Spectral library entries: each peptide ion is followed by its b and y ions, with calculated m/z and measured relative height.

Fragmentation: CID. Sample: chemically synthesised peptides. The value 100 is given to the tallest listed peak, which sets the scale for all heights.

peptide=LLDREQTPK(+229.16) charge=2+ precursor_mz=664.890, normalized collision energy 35
1. x=342.202 y=2 <b(3)+>
2. x=376.276 y=12 <y(1)+>
3. x=473.328 y=54 <y(2)+>
4. x=477.256 y=2 <b(8)++>
5. x=494.293 y=100 <y(6)++>
6. x=498.303 y=10 <b(4)+>
7. x=551.806 y=8 <y(7)++>
8. x=574.376 y=9 <y(3)+>
9. x=608.348 y=9 <y(8)++>
10. x=627.346 y=13 <b(5)+>
11. x=702.435 y=8 <y(4)+>
12. x=755.405 y=5 <b(6)+>
13. x=831.477 y=15 <y(5)+>
14. x=856.452 y=7 <b(7)+>
15. x=953.505 y=2 <b(8)+>

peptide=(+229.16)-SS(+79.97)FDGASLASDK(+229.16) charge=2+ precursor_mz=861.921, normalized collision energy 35
1. x=317.202 y=7 <b(1)+>
2. x=376.276 y=100 <y(1)+>
3. x=484.201 y=3 <b(2)+>
4. x=489.277 y=3 <y(8)++>
5. x=491.303 y=18 <y(2)+>
6. x=546.790 y=2 <y(9)++>
7. x=578.335 y=21 <y(3)+>
8. x=620.325 y=24 <y(10)++>
9. x=631.269 y=5 <b(3)+>
10. x=649.372 y=21 <y(4)+>
11. x=703.824 y=4 <y(11)++>
12. x=746.296 y=45 <b(4)+>
13. x=762.456 y=15 <y(5)+>
14. x=849.488 y=9 <y(6)+>
15. x=874.355 y=6 <b(6)+>
16. x=920.525 y=7 <y(7)+>
17. x=961.387 y=2 <b(7)+>
18. x=977.547 y=72 <y(8)+>
19. x=1074.471 y=5 <b(8)+>
20. x=1092.573 y=8 <y(9)+>
21. x=1145.508 y=29 <b(9)+>
22. x=1232.540 y=12 <b(10)+>
23. x=1239.642 y=21 <y(10)+>
24. x=1347.567 y=48 <b(11)+>
25. x=1406.640 y=1 <y(11)+>

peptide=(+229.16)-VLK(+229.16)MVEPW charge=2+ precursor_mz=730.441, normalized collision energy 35
1. x=302.150 y=11 <y(2)+>
2. x=329.239 y=4 <b(1)+>
3. x=442.323 y=2 <b(2)+>
4. x=465.814 y=14 <b(4)++>
5. x=515.348 y=22 <b(5)++>
6. x=566.325 y=12 <y(7)++>
7. x=579.870 y=100 <b(6)++>
8. x=628.396 y=15 <b(7)++>
9. x=799.581 y=2 <b(3)+>
10. x=930.621 y=4 <b(4)+>
11. x=1018.559 y=3 <y(6)+>
12. x=1029.689 y=8 <b(5)+>
13. x=1131.643 y=5 <y(7)+>
14. x=1158.732 y=22 <b(6)+>

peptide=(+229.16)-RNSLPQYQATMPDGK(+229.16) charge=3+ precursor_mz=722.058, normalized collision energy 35
1. x=294.177 y=1 <b(3)++>
2. x=323.192 y=7 <y(4)++>
3. x=350.719 y=1 <b(4)++>
4. x=376.276 y=12 <y(1)+>
5. x=386.271 y=1 <b(1)+>
6. x=388.712 y=4 <y(5)++>
7. x=399.245 y=3 <b(5)++>
8. x=433.297 y=38 <y(2)+>
9. x=463.274 y=7 <b(6)++>
10. x=474.755 y=2 <y(7)++>
11. x=500.314 y=2 <b(2)+>
12. x=538.784 y=2 <y(8)++>
13. x=544.806 y=7 <b(7)++>
14. x=548.324 y=7 <y(3)+>
15. x=587.346 y=3 <b(3)+>
16. x=608.835 y=43 <b(8)++>
17. x=620.316 y=3 <y(9)++>
18. x=644.354 y=38 <b(9)++>
19. x=645.377 y=100 <y(4)+>
20. x=684.345 y=5 <y(10)++>
21. x=694.878 y=75 <b(10)++>
22. x=700.430 y=56 <b(4)+>
23. x=732.871 y=2 <y(11)++>
24. x=760.398 y=64 <b(11)++>
25. x=776.417 y=15 <y(5)+>
26. x=808.924 y=3 <b(12)++>
27. x=866.438 y=31 <b(13)++>
28. x=877.465 y=15 <y(6)+>
29. x=894.949 y=2 <b(14)++>
30. x=925.542 y=5 <b(6)+>
31. x=948.502 y=11 <y(7)+>
32. x=1076.561 y=2 <y(8)+>
33. x=1088.605 y=4 <b(7)+>
34. x=1216.664 y=2 <b(8)+>
35. x=1287.701 y=5 <b(9)+>
36. x=1388.748 y=2 <b(10)+>
37. x=1519.789 y=3 <b(11)+>

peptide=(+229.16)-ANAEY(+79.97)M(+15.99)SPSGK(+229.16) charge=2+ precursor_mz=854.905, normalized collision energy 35
1. x=301.207 y=19 <b(1)+>
2. x=376.276 y=28 <y(1)+>
3. x=415.250 y=30 <b(2)+>
4. x=426.228 y=1 <y(6)++>
5. x=433.297 y=34 <y(2)+>
6. x=486.287 y=27 <b(3)+>
7. x=520.329 y=14 <y(3)+>
8. x=612.264 y=1 <y(8)++>
9. x=615.330 y=63 <b(4)+>
10. x=617.382 y=100 <y(4)+>
11. x=647.783 y=2 <y(9)++>
12. x=704.414 y=44 <y(5)+>
13. x=858.360 y=8 <b(5)+>
14. x=1005.395 y=14 <b(6)+>
15. x=1092.427 y=15 <b(7)+>
16. x=1094.479 y=31 <y(7)+>
17. x=1189.480 y=6 <b(8)+>
18. x=1223.522 y=9 <y(8)+>
19. x=1276.512 y=8 <b(9)+>
20. x=1294.559 y=24 <y(9)+>
21. x=1333.533 y=7 <b(10)+>
22. x=1408.602 y=18 <y(10)+>

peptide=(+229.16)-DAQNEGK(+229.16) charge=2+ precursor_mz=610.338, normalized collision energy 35
1. x=338.695 y=2 <y(4)++>
2. x=345.197 y=73 <b(1)+>
3. x=376.276 y=16 <y(1)+>
4. x=416.234 y=31 <b(2)+>
5. x=433.297 y=100 <y(2)+>
6. x=438.243 y=2 <y(6)++>
7. x=544.293 y=51 <b(3)+>
8. x=562.340 y=30 <y(3)+>
9. x=658.336 y=36 <b(4)+>
10. x=676.383 y=50 <y(4)+>
11. x=787.378 y=99 <b(5)+>
12. x=804.441 y=19 <y(5)+>
13. x=844.400 y=9 <b(6)+>
14. x=875.478 y=88 <y(6)+>

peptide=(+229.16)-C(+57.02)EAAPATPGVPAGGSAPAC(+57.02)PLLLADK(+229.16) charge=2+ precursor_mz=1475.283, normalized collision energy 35
1. x=491.303 y=7 <y(2)+>
2. x=519.243 y=16 <b(2)+>
3. x=562.340 y=11 <y(3)+>
4. x=590.281 y=29 <b(3)+>
5. x=661.318 y=67 <b(4)+>
6. x=675.424 y=7 <y(4)+>
7. x=758.370 y=5 <b(5)+>
8. x=788.508 y=6 <y(5)+>
9. x=829.408 y=24 <b(6)+>
10. x=883.987 y=4 <y(16)++>
11. x=901.592 y=1 <y(6)+>
12. x=930.455 y=53 <b(7)+>
13. x=998.645 y=19 <y(7)+>
14. x=1010.559 y=7 <y(19)++>
15. x=1061.082 y=2 <y(20)++>
16. x=1084.529 y=16 <b(9)+>
17. x=1145.127 y=6 <y(22)++>
18. x=1158.675 y=11 <y(8)+>
19. x=1180.646 y=3 <y(23)++>
20. x=1183.598 y=59 <b(10)+>
21. x=1216.164 y=3 <y(24)++>
22. x=1229.713 y=3 <y(9)+>
23. x=1280.651 y=1 <b(11)+>
24. x=1326.765 y=52 <y(10)+>
25. x=1351.688 y=8 <b(12)+>
26. x=1397.802 y=13 <y(11)+>
27. x=1408.709 y=3 <b(13)+>
28. x=1484.834 y=3 <y(12)+>
29. x=1541.856 y=7 <y(13)+>
30. x=1552.763 y=7 <b(15)+>
31. x=1598.877 y=12 <y(14)+>
32. x=1623.800 y=16 <b(16)+>
33. x=1669.914 y=3 <y(15)+>
34. x=1766.967 y=100 <y(16)+>
35. x=1791.890 y=3 <b(18)+>
36. x=1866.036 y=3 <y(17)+>
37. x=1923.057 y=3 <y(18)+>
38. x=1951.920 y=4 <b(19)+>

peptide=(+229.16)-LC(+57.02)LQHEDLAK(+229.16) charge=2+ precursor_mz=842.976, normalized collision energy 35
1. x=343.254 y=12 <b(1)+>
2. x=376.276 y=32 <y(1)+>
3. x=402.737 y=1 <y(5)++>
4. x=447.313 y=21 <y(2)+>
5. x=471.266 y=1 <y(6)++>
6. x=503.285 y=28 <b(2)+>
7. x=505.768 y=2 <b(6)++>
8. x=560.397 y=100 <y(3)+>
9. x=563.282 y=5 <b(7)++>
10. x=616.369 y=22 <b(3)+>
11. x=619.824 y=3 <b(8)++>
12. x=655.342 y=2 <b(9)++>
13. x=671.853 y=15 <y(9)++>
14. x=675.424 y=36 <y(4)+>
15. x=744.428 y=62 <b(4)+>
16. x=804.466 y=31 <y(5)+>
17. x=881.486 y=22 <b(5)+>
18. x=941.525 y=56 <y(6)+>
19. x=1010.529 y=24 <b(6)+>
20. x=1069.584 y=11 <y(7)+>
21. x=1125.556 y=92 <b(7)+>
22. x=1182.668 y=13 <y(8)+>
23. x=1238.640 y=18 <b(8)+>
24. x=1309.677 y=20 <b(9)+>
25. x=1342.699 y=18 <y(9)+>

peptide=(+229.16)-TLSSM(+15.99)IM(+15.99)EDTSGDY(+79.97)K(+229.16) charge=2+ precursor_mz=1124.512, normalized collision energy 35
1. x=331.218 y=4 <b(1)+>
2. x=376.276 y=24 <y(1)+>
3. x=444.302 y=13 <b(2)+>
4. x=531.334 y=13 <b(3)+>
5. x=618.366 y=11 <b(4)+>
6. x=619.305 y=69 <y(2)+>
7. x=734.332 y=16 <y(3)+>
8. x=742.315 y=4 <y(10)++>
9. x=765.401 y=20 <b(5)+>
10. x=791.354 y=41 <y(4)+>
11. x=815.833 y=15 <y(11)++>
12. x=859.349 y=3 <y(12)++>
13. x=878.485 y=41 <b(6)+>
14. x=902.865 y=17 <y(13)++>
15. x=959.407 y=17 <y(14)++>
16. x=979.434 y=100 <y(6)+>
17. x=1025.521 y=25 <b(7)+>
18. x=1094.460 y=54 <y(7)+>
19. x=1154.563 y=10 <b(8)+>
20. x=1223.503 y=3 <y(8)+>
21. x=1269.590 y=47 <b(9)+>
22. x=1370.638 y=21 <b(10)+>
23. x=1457.670 y=12 <b(11)+>
24. x=1483.623 y=13 <y(10)+>
25. x=1514.692 y=3 <b(12)+>
26. x=1629.719 y=38 <b(13)+>
27. x=1630.658 y=23 <y(11)+>
28. x=1717.690 y=6 <y(12)+>
29. x=1804.722 y=8 <y(13)+>
30. x=1872.748 y=10 <b(14)+>
31. x=1917.806 y=8 <y(14)+>

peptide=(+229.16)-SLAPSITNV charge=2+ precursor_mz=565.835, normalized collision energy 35
1. x=232.129 y=20 <y(2)+>
2. x=317.202 y=2 <b(1)+>
3. x=333.177 y=31 <y(3)+>
4. x=430.286 y=10 <b(2)+>
5. x=446.261 y=6 <y(4)+>
6. x=501.323 y=100 <b(3)+>
7. x=533.293 y=8 <y(5)+>
8. x=598.376 y=2 <b(4)+>
9. x=630.346 y=63 <y(6)+>
10. x=685.408 y=10 <b(5)+>
11. x=701.383 y=6 <y(7)+>
12. x=798.492 y=88 <b(6)+>
13. x=899.540 y=59 <b(7)+>
14. x=1013.583 y=4 <b(8)+>

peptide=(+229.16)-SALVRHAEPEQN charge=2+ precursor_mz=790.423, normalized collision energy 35
1. x=261.119 y=2 <y(2)+>
2. x=317.202 y=5 <b(1)+>
3. x=388.239 y=8 <b(2)+>
4. x=447.280 y=2 <b(6)++>
5. x=482.798 y=9 <b(7)++>
6. x=487.215 y=28 <y(4)+>
7. x=501.323 y=14 <b(3)+>
8. x=547.319 y=62 <b(8)++>
9. x=595.846 y=7 <b(9)++>
10. x=596.807 y=1 <y(10)++>
11. x=600.392 y=12 <b(4)+>
12. x=616.257 y=2 <y(5)+>
13. x=660.367 y=44 <b(10)++>
14. x=687.294 y=2 <y(6)+>
15. x=724.396 y=100 <b(11)++>
16. x=756.493 y=16 <b(5)+>
17. x=824.353 y=7 <y(7)+>
18. x=893.552 y=8 <b(6)+>
19. x=964.589 y=20 <b(7)+>
20. x=980.454 y=11 <y(8)+>
21. x=1079.523 y=8 <y(9)+>
22. x=1093.632 y=79 <b(8)+>
23. x=1192.607 y=5 <y(10)+>
24. x=1263.644 y=5 <y(11)+>
25. x=1319.727 y=5 <b(10)+>

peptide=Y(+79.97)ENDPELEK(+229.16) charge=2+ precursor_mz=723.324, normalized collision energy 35
1. x=373.080 y=26 <b(2)+>
2. x=374.226 y=6 <y(4)++>
3. x=376.276 y=70 <y(1)+>
4. x=422.753 y=20 <y(5)++>
5. x=480.266 y=5 <y(6)++>
6. x=487.122 y=14 <b(3)+>
7. x=505.318 y=62 <y(2)+>
8. x=537.287 y=19 <y(7)++>
9. x=602.149 y=56 <b(4)+>
10. x=618.402 y=22 <y(3)+>
11. x=699.202 y=17 <b(5)+>
12. x=747.445 y=11 <y(4)+>
13. x=828.245 y=13 <b(6)+>
14. x=844.498 y=100 <y(5)+>
15. x=941.329 y=25 <b(7)+>
16. x=959.525 y=16 <y(6)+>
17. x=1070.371 y=34 <b(8)+>
18. x=1073.568 y=19 <y(7)+>
19. x=1202.610 y=11 <y(8)+>

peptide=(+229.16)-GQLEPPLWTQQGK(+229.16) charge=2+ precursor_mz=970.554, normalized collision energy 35
1. x=287.192 y=2 <b(1)+>
2. x=376.276 y=4 <y(1)+>
3. x=415.250 y=18 <b(2)+>
4. x=433.297 y=6 <y(2)+>
5. x=528.334 y=19 <b(3)+>
6. x=561.356 y=5 <y(3)+>
7. x=642.369 y=13 <y(9)++>
8. x=657.377 y=84 <b(4)+>
9. x=689.414 y=5 <y(4)+>
10. x=754.430 y=5 <b(5)+>
11. x=763.432 y=3 <y(11)++>
12. x=790.462 y=13 <y(5)+>
13. x=827.462 y=3 <y(12)++>
14. x=851.482 y=3 <b(6)+>
15. x=976.541 y=7 <y(6)+>
16. x=1089.625 y=4 <y(7)+>
17. x=1150.646 y=5 <b(8)+>
18. x=1186.678 y=8 <y(8)+>
19. x=1251.693 y=2 <b(9)+>
20. x=1283.731 y=100 <y(9)+>
21. x=1379.752 y=3 <b(10)+>
22. x=1412.774 y=7 <y(10)+>
23. x=1507.811 y=2 <b(11)+>
24. x=1525.858 y=3 <y(11)+>
25. x=1564.832 y=2 <b(12)+>

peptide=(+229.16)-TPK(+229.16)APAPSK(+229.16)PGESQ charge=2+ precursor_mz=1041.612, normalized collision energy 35
1. x=331.218 y=4 <b(1)+>
2. x=517.225 y=10 <y(5)+>
3. x=783.503 y=26 <b(9)++>
4. x=785.529 y=18 <b(3)+>
5. x=827.980 y=2 <y(12)++>
6. x=856.566 y=29 <b(4)+>
7. x=860.540 y=5 <b(11)++>
8. x=874.483 y=5 <y(6)+>
9. x=876.506 y=100 <y(13)++>
10. x=925.061 y=39 <b(12)++>
11. x=953.618 y=4 <b(5)+>
12. x=961.515 y=2 <y(7)+>
13. x=968.577 y=20 <b(13)++>
14. x=1024.656 y=19 <b(6)+>
15. x=1058.568 y=27 <y(8)+>
16. x=1129.605 y=3 <y(9)+>
17. x=1208.740 y=5 <b(8)+>
18. x=1226.658 y=36 <y(10)+>
19. x=1297.695 y=12 <y(11)+>
20. x=1565.998 y=10 <b(9)+>
21. x=1752.006 y=11 <y(13)+>